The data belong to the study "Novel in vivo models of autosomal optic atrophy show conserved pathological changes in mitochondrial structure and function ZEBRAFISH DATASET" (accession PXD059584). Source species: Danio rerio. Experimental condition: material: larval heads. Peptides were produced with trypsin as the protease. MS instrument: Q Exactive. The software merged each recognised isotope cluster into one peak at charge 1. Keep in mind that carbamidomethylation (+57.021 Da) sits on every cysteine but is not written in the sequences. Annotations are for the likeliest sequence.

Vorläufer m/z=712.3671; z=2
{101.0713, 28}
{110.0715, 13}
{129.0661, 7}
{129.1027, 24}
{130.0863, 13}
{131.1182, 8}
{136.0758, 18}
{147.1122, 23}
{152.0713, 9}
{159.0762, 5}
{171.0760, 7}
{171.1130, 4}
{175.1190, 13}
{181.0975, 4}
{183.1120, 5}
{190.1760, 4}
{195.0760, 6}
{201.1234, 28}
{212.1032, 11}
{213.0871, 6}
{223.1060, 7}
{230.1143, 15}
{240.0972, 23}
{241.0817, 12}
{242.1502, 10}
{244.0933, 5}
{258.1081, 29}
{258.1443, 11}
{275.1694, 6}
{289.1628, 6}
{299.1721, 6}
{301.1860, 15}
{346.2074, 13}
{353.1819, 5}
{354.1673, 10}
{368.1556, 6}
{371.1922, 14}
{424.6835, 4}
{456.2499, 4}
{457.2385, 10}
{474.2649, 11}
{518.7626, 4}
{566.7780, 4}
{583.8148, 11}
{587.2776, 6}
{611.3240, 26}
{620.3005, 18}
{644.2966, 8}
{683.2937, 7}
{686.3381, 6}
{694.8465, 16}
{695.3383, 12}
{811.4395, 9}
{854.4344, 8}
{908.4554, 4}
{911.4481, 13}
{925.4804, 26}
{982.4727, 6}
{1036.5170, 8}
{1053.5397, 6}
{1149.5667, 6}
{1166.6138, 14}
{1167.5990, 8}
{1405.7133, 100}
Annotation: 101.0713: a1, 110.0715: imm(H), 129.1027: y1-H2O, 130.0863: y1-NH3, 147.1122: y1, 183.1120: internal-SL-H2O, 201.1234: internal-SL, 230.1143: a2, 240.0972: b2-H2O, 241.0817: b2-NH3, 242.1502: internal-LQ, 258.1081: b2, 258.1443: y2-NH3, 275.1694: y2, 346.2074: y3, 353.1819: b3-H2O, 354.1673: b3-NH3, 371.1922: b3, 457.2385: y4-NH3, 474.2649: y4, 518.7626: y9-NH3++, 583.8148: y10++, 611.3240: y5, 683.2937: b6-NH3, 811.4395: y7, 908.4554: y8-NH3, 925.4804: y8, 1036.5170: y9-NH3, 1053.5397: y9, 1149.5667: b10, 1166.6138: y10
Interpretation: QELQNSLHQAQK [almost certain]
Molecular formula: C59H98N20O21
Calculated monoisotopic mass: 1422.7215 Da
Intensity explained: 54%
Bond coverage: 9 of 11
Protein match: Fibulin-7 (LOC100330861, A0A8M1RE66)
Location: 29-40
Taxon: Danio rerio
Order not shown by the fragments: Q1-E2, S6-L7